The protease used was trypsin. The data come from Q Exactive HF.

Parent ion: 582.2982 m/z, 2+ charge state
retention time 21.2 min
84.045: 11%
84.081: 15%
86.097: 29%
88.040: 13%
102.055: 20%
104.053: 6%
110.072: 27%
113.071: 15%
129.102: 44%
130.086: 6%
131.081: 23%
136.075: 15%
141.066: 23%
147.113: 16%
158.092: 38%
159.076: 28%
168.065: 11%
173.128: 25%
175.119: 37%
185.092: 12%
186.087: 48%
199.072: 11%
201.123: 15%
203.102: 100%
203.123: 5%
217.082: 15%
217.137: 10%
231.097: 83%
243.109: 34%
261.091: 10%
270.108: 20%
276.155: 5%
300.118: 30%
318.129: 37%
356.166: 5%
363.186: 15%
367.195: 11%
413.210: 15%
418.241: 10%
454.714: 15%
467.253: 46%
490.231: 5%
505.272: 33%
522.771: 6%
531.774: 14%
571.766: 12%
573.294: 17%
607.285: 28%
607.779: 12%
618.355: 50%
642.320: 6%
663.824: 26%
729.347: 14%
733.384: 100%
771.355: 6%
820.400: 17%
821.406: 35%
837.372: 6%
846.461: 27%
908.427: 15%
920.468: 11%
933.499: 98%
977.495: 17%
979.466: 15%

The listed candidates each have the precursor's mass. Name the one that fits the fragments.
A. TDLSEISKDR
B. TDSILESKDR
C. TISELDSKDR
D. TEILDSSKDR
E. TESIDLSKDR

E fits best. Tally of matched b and y ions: 6 for A, 5 for B, 6 for C, 8 for D and 12 for E.

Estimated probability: 99%
Explained peaks:
ion	m/z
immonium E-H2O	84.045
immonium K-NH3	84.081
immonium L/I	86.097
immonium D	88.040
immonium E	102.055
y1-NH3	158.092
internal-SI-CO	173.128
y1	175.119
internal-ES-H2O	199.072
internal-SI	201.123
a2	203.102
internal-ES	217.082
b2	231.097
b3-H2O	300.118
b3	318.129
y6 2+	367.195
y3	418.241
y8 2+	467.253
y4	505.272
y9-H2O 2+	522.771
y9 2+	531.774
precursor-H2O 2+	573.294
y5	618.355
y6	733.384
y7	846.461
y8	933.499